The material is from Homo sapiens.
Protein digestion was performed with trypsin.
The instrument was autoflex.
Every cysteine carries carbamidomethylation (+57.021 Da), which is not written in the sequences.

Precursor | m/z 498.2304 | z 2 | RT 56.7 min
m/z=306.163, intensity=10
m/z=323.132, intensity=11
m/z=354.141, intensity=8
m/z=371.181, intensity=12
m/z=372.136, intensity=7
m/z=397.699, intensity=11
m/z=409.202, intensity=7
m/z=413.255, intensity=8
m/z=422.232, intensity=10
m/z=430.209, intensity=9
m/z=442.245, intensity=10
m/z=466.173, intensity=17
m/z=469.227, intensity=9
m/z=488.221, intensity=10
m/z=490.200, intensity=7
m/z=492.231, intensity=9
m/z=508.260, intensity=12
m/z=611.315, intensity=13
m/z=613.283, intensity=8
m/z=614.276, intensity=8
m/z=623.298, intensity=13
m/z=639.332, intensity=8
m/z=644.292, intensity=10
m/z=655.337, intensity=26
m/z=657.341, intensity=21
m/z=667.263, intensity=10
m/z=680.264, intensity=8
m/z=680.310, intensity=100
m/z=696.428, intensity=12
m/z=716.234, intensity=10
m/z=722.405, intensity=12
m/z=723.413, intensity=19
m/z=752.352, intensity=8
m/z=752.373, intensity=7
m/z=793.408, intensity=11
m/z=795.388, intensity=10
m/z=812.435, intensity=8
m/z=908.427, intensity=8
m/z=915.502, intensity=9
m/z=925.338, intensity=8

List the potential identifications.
{"SDIGDWFR": "99%"}

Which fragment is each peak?
y3 = 508.26 | y4 = 623.30 | y5 = 680.31 | y6 = 793.41 | y7 = 908.43

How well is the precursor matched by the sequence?
The expected m/z is 498.2327, making the error -4.6 ppm.